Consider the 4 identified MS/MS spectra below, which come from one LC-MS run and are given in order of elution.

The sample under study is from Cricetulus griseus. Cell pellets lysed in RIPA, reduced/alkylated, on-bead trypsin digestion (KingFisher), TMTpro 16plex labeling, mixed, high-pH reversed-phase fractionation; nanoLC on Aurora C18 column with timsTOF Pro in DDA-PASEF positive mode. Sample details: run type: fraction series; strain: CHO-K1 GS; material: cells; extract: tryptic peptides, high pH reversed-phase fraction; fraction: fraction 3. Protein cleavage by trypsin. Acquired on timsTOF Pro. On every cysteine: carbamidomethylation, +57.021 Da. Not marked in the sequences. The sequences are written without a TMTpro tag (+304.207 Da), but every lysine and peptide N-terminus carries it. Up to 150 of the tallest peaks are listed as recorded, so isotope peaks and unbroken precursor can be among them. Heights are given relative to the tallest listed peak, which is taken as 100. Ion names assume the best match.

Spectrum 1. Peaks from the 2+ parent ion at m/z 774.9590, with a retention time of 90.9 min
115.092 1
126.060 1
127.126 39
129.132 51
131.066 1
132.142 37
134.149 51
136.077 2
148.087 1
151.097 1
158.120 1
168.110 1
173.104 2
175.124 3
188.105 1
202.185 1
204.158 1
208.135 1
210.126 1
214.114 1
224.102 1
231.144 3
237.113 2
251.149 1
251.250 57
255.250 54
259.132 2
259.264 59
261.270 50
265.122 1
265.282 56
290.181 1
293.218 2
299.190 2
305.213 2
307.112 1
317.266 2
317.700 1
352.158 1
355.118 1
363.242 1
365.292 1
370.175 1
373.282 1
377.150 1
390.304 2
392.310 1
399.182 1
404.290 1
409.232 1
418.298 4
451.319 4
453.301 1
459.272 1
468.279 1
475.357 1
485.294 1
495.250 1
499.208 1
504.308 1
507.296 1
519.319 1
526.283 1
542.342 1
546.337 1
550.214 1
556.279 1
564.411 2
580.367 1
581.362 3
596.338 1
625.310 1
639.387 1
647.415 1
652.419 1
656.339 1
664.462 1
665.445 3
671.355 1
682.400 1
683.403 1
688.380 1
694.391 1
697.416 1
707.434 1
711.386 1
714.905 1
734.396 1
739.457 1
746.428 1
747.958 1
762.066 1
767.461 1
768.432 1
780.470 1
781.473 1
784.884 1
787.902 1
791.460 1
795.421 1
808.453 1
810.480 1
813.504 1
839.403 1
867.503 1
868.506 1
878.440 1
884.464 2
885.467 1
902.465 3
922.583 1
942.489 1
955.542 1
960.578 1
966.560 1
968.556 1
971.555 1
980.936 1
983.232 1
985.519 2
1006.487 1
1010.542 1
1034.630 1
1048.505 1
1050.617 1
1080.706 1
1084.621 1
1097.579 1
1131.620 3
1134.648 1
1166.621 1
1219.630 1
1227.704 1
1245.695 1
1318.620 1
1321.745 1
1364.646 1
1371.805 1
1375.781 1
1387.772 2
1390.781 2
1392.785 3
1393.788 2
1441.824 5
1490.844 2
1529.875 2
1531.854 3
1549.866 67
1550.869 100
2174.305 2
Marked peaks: 451.319 [y1] | 564.411 [y2] | 665.445 [y3] | 780.470 [y4] | 867.503 [y5] | 968.556 [y6] | 1131.620 [y7] | 418.298 [b1] | 581.362 [b2] | 682.400 [b3] | 884.464 [b5] | 985.519 [b6] | 390.304 [a1] | 136.077 [imm Y] | 305.213 [intact tag] | 127.126 [tag reporter] | 129.132 [tag reporter] | 132.142 [tag reporter] | 134.149 [tag reporter] | 683.403 [b3 M+1] | 781.473 [y4 M+1] | 868.506 [y5 M+1] | 885.467 [b5 M+1]
Putative IDs:
1. IYTSDTIK | 90%
Precursor error: -1.4 ppm
Bond coverage: 7 of 7
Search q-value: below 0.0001
Precursor neutral mass: 1547.903 Da
Order not shown by the fragments: none

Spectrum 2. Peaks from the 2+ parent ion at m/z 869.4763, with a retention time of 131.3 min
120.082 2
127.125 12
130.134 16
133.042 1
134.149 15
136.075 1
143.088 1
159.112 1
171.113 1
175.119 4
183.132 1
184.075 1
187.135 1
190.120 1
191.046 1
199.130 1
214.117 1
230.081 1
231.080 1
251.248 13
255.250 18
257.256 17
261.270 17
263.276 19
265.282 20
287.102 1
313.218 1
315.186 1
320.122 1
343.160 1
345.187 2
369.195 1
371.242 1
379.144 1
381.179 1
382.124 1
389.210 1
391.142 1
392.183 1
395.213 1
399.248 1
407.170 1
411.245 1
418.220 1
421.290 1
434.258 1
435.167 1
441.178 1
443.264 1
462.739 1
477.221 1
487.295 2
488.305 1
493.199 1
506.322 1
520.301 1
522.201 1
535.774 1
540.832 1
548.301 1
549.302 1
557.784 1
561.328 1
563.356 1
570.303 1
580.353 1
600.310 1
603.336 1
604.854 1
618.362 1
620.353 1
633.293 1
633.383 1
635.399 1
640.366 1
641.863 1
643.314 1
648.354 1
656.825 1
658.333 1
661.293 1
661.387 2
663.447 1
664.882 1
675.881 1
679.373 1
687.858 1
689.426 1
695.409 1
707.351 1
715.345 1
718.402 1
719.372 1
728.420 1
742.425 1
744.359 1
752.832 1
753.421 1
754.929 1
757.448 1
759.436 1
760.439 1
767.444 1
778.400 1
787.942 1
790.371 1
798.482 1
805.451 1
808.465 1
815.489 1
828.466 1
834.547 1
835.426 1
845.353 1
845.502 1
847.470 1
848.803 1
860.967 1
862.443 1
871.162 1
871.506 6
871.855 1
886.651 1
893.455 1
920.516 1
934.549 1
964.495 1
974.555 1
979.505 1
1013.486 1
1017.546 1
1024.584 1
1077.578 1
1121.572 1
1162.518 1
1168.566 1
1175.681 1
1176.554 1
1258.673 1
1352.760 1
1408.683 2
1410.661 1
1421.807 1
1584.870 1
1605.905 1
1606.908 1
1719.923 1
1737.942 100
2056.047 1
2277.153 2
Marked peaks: 175.119 [y1] | 487.295 [y4] | 893.455 [y8] | 964.495 [y9] | 1077.578 [y10] | 434.258 [b1] | 548.301 [b2] | 661.387 [b3] | 845.502 [b5] | 757.448 [b4-NH3] | 828.466 [b5-NH3] | 520.301 [a2] | 633.383 [a3] | 860.967 [p-NH3²⁺] | 1737.942 [p] | 120.082 [imm F] | 127.125 [tag reporter] | 130.134 [tag reporter] | 134.149 [tag reporter]
Putative IDs:
1. ENLLASFGDNVVR | 90%
Precursor error: -0.1 ppm
Bond coverage: 7 of 12
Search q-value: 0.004
Precursor neutral mass: 1736.938 Da
Order not shown by the fragments: S6-D9, N10-V12

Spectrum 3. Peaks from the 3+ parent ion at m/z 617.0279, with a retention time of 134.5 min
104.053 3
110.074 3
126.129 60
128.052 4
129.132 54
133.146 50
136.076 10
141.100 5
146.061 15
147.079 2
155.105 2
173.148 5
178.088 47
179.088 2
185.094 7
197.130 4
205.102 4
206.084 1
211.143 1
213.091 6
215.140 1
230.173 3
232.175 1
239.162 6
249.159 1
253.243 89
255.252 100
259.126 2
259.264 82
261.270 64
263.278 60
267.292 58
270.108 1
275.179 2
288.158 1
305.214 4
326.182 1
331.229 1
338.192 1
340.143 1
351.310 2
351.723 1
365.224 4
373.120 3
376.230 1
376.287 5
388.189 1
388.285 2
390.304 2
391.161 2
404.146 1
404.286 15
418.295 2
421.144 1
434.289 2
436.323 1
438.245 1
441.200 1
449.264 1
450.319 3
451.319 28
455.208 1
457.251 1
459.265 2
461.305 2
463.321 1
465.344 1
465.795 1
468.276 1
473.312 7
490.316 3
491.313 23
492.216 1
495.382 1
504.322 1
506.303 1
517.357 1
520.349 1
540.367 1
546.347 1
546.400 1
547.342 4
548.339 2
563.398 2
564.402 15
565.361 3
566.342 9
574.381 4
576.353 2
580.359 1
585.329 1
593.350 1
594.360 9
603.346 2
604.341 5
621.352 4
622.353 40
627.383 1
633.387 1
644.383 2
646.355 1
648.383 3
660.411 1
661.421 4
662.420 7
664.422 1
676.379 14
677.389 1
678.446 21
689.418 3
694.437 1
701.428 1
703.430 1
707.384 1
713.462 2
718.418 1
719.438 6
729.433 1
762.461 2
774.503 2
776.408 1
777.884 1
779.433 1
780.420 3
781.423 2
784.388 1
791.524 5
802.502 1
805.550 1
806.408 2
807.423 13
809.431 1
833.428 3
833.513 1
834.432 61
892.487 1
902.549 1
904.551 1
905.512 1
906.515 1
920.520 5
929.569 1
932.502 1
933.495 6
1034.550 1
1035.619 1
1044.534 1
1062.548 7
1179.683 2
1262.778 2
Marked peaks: 451.319 [y1] | 565.361 [y2] | 662.420 [y3] | 719.438 [y4] | 929.569 [y6] | 418.295 [b1] | 547.342 [b2] | 676.379 [b3] | 807.423 [b4] | 920.520 [b5] | 434.289 [y1-NH3] | 701.428 [y4-H2O] | 707.384 [y10-H2O²⁺] | 390.304 [a1] | 648.383 [a3] | 779.433 [a4] | 104.053 [imm M] | 305.214 [intact tag] | 126.129 [tag reporter] | 129.132 [tag reporter] | 133.146 [tag reporter]
Putative IDs:
1. IEEMLPLGPNK | 90%
Precursor error: -3.1 ppm
Bond coverage: 9 of 10
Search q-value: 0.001
Precursor neutral mass: 1848.062 Da
Order not shown by the fragments: P6-L7

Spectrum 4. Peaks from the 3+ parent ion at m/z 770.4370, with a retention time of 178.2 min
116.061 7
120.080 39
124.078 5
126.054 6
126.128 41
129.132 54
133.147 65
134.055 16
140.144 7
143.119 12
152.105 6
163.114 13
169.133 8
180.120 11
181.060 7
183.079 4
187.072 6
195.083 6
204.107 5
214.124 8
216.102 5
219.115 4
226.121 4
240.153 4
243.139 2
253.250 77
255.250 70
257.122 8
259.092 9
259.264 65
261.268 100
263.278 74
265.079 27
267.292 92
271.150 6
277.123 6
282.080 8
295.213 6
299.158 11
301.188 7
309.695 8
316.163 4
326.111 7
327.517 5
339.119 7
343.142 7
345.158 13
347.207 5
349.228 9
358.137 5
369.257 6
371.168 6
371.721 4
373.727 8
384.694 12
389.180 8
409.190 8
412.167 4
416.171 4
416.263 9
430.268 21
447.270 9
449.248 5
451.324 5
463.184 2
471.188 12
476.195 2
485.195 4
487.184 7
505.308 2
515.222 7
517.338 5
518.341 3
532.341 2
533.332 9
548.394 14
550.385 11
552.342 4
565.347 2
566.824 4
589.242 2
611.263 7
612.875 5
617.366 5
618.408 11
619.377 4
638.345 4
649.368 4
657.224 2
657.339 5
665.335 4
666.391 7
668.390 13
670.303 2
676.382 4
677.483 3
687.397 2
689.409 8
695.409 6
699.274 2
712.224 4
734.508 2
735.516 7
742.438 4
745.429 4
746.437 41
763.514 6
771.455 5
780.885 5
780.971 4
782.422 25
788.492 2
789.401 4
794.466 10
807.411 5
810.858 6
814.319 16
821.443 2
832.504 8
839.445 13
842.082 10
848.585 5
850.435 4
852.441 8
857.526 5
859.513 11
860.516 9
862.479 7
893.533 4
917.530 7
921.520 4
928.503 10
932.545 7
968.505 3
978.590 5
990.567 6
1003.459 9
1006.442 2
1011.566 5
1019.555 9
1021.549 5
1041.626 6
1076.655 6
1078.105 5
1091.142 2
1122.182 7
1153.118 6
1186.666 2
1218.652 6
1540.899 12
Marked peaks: 451.324 [y1] | 550.385 [y2] | 734.508 [y4] | 746.437 [b4] | 859.513 [b5] | 1019.555 [b6] | 126.128 [tag reporter] | 129.132 [tag reporter] | 133.147 [tag reporter] | 860.516 [b5 M+1]
Putative IDs:
1. AEIQICIEANEALVK | 90%
Precursor error: -2.9 ppm
Bond coverage: 6 of 14
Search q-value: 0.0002
Precursor neutral mass: 2308.289 Da
Order not shown by the fragments: A1-Q4, I7-E11, A12-L13